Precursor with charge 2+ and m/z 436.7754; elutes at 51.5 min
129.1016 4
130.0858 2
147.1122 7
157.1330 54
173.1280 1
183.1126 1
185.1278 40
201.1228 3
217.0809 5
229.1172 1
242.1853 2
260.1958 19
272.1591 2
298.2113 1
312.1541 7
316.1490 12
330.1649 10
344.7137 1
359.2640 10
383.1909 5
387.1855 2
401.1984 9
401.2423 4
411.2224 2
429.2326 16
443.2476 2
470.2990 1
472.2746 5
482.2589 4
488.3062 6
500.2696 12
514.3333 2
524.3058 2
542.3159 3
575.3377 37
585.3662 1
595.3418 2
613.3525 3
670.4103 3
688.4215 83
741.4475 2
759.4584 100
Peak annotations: [(147.1122, "y1 +K"), (260.1958, "y2 +L"), (359.2640, "y3 +V"), (488.3062, "y4 +E"), (575.3377, "y5 +S"), (688.4215, "y6 +L"), (344.7137, "y6^2"), (759.4584, "y7 +A"), (185.1278, "b2 +IA"), (298.2113, "b3 +L"), (613.3525, "b6 +SEV"), (129.1016, "y1-H2O"), (130.0858, "y1-NH3"), (242.1853, "y2-H2O"), (470.2990, "y4-H2O"), (670.4103, "y6-H2O"), (741.4475, "y7-H2O"), (595.3418, "b6-H2O"), (157.1330, "a2"), (173.1280, "internal-LS-CO"), (183.1126, "internal-LS-H2O"), (201.1228, "internal-LS"), (217.0809, "internal-SE"), (229.1172, "internal-EV"), (272.1591, "internal-ALS"), (312.1541, "internal-LSE-H2O"), (316.1490, "internal-SEV"), (330.1649, "internal-LSE"), (401.1984, "internal-ALSE"), (429.2326, "internal-LSEV")]
Top candidate: IALSEVLK
Confidence in the match: 99%
Elemental formula: C40H73N9O12 | Monoisotopic mass: 871.5379 Da | Precursor error: -1.9 ppm | Matched intensity: 91% | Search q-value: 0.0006 | Order not shown by the fragments: none

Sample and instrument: Proteolysis was carried out with trypsin. Precursors were fragmented using HCD.